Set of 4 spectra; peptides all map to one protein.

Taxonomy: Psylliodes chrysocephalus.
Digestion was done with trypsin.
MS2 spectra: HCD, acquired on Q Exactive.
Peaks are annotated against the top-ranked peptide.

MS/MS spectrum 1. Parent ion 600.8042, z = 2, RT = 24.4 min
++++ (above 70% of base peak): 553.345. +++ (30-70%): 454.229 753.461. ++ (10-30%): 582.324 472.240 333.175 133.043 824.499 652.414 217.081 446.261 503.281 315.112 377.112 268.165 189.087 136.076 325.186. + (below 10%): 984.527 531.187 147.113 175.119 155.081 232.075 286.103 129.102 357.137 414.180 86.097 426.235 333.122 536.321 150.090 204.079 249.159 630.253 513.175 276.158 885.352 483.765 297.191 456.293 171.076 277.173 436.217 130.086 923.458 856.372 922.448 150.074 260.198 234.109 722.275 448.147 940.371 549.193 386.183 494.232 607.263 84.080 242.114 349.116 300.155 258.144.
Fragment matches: y1 175.119 | y4 456.293 | y5 553.345 | y5²⁺ 277.173 | y6 652.414 | y7 753.461 | y8 824.499 | y9 984.527 | b2 217.081 | b3 377.112 | b4 448.147 | b5 549.193 | y5-NH3 536.321 | y9-H2O²⁺ 483.765 | b5-H2O 531.187 | b6-H2O 630.253 | a2 189.087 | a3 349.116 | int. C(+57.02)A-CO 204.079 | int. C(+57.02)A 232.075 | int. C(+57.02)AT-H2O 315.112 | int. C(+57.02)AT 333.122 | imm L/I 86.097 | imm C(cam) 133.043
Proposed peptide: SEC(+57.02)ATVPPAIR (99%)

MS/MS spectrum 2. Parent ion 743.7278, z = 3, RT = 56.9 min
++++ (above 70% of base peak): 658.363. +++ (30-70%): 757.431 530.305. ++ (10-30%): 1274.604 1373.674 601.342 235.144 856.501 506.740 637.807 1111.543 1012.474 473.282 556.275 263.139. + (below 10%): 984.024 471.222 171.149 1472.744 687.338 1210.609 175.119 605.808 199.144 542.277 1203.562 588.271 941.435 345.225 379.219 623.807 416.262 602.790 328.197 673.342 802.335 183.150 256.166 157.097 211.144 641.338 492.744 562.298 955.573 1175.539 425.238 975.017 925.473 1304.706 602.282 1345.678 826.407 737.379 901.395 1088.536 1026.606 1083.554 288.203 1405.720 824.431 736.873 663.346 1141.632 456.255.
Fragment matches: y1 175.119 | y2 288.203 | y3 345.225 | y4 416.262 | y6 530.305 | y7 601.342 | y8 658.363 | y9 757.431 | y9²⁺ 379.219 | y10 856.501 | y11 955.573 | y12 1026.606 | y13 1141.632 | y14 1304.706 | y20²⁺ 984.024 | b2 263.139 | b7 824.431 | b8 925.473 | b9 1088.536 | b10 1203.562 | b10²⁺ 602.282 | b11 1274.604 | b11²⁺ 637.807 | b12 1373.674 | b12²⁺ 687.338 | b13 1472.744 | b13²⁺ 736.873 | y3-NH3 328.197 | y5-NH3 456.255 | y8-NH3 641.338 | y20-H2O²⁺ 975.017 | a2 235.144 | a12 1345.678 | int. VG 157.097 | int. VV-CO 171.149 | int. PI-CO 183.150 | int. VV 199.144 | int. PI 211.144 | int. VVG 256.166 | int. PIVD 425.238 | int. PIVDH 562.298 | int. PIVDHT 663.346 | b13²⁺ M+1 737.379
Proposed peptide: VYPIVDHTYDAVVVGAGGAGLR (99%)

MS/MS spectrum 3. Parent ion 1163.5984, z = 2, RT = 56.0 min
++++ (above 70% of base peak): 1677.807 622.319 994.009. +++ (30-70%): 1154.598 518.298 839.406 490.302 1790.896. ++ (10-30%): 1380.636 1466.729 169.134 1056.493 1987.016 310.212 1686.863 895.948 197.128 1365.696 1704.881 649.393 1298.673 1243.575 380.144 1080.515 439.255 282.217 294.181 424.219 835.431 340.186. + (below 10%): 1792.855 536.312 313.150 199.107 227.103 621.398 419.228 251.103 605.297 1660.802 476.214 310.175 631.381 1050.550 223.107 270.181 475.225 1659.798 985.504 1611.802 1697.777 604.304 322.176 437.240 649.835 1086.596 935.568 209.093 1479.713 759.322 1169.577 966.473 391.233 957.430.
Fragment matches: y2 310.175 | y3 424.219 | y5 622.319 | y8 835.431 | y9 966.473 | y10 1080.515 | y11 1243.575 | y12 1380.636 | y13 1479.713 | y15 1677.807 | y15²⁺ 839.406 | y16 1790.896 | y16²⁺ 895.948 | y18 1987.016 | y18²⁺ 994.009 | y19²⁺ 1050.550 | b2 227.103 | b3 340.186 | b4 437.240 | b5 536.312 | b6 649.393 | b16 1704.881 | y5-H2O 604.304 | y5-NH3 605.297 | y15-H2O 1659.798 | y18-NH3²⁺ 985.504 | b2-H2O 209.093 | b3-H2O 322.176 | b4-H2O 419.228 | b5-H2O 518.298 | b6-H2O 631.381 | b16-H2O 1686.863 | a2 199.107 | a6 621.398 | parent-H2O²⁺ 1154.598 | int. PV-CO 169.134 | int. PV 197.128 | int. IPV 310.212 | int. PTN 313.150 | int. PTNY 476.214 | y15-H2O M+1 1660.802
Proposed peptide: EPIPVLPTVHYNMGGVPTNYK (99%)

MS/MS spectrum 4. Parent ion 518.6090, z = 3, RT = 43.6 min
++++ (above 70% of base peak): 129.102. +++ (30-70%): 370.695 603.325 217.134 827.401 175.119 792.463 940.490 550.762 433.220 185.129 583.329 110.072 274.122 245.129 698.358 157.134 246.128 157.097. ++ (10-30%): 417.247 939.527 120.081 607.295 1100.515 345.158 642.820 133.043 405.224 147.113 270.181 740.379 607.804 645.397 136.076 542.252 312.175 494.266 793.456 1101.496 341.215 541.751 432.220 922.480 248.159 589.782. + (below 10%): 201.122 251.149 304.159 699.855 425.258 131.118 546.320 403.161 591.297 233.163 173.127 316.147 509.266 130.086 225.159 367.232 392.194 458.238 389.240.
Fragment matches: y1 175.119 | y2 312.175 | y3 425.258 | y5 583.329 | y6 698.358 | y7 827.401 | y8 940.490 | y9 1100.515 | y9²⁺ 550.762 | y10²⁺ 607.295 | y11²⁺ 642.820 | b2 157.097 | b3 270.181 | b4 341.215 | y8-H2O 922.480 | y9-H2O²⁺ 541.751 | y9-NH3²⁺ 542.252 | y13-NH3²⁺ 740.379 | a2 129.102 | int. IA-CO 157.134 | int. IA 185.129 | int. LC(+57.02)-CO 246.128 | int. LH 251.149 | int. LC(+57.02) 274.122 | int. ALC(+57.02) 345.158 | int. C(+57.02)LE 403.161 | imm H 110.072 | imm C(cam) 133.043
Proposed peptide: GVIALC(+57.02)LEDGTLHR (99%)

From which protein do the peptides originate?
Succinate dehydrogenase [ubiquinone] flavoprotein subunit, mitochondrial (PSYICH_LOCUS6849, A0A9P0CTY8).

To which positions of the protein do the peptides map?
VYPIVDHTYDAVVVGAGGAGLR (52-73), GVIALCLEDGTLHR (231-244), EPIPVLPTVHYNMGGVPTNYK (396-416), SECATVPPAIR (650-660).

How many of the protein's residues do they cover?
The peptides cover 68 of the 662 residues, i.e. 10%.